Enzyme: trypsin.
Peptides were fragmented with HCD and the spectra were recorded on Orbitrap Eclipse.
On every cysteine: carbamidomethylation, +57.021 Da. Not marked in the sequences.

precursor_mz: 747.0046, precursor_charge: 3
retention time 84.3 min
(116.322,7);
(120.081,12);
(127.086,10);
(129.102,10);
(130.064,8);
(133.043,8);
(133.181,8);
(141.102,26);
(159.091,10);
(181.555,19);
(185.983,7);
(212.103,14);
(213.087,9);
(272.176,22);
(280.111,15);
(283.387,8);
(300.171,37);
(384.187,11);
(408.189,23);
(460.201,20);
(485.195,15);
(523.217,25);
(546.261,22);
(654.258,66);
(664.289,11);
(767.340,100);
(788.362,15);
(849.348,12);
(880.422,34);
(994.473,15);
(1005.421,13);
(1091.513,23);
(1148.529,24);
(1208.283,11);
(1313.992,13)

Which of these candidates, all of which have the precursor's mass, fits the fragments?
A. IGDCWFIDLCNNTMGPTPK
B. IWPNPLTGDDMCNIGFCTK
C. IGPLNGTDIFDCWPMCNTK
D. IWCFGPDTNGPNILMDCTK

D
Ion types: b and y; matched: 0 for A, 2 for B, 0 for C and 13 for D.

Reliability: firm, 99%
Peak annotations:
mz,ion
120.081,Imm-F
129.102,y1-18
133.043,Imm-C(cam)
159.091,Imm-W
212.103,PN internal
213.087,PD internal
272.176,a2
300.171,b2
408.189,y3
460.201,b3
485.195,PDTNG internal
523.217,y4
546.261,y9^2
654.258,y5
664.289,b5
767.340,y6
788.362,y14^2
880.422,y7
994.473,y8
1091.513,y9
1148.529,y10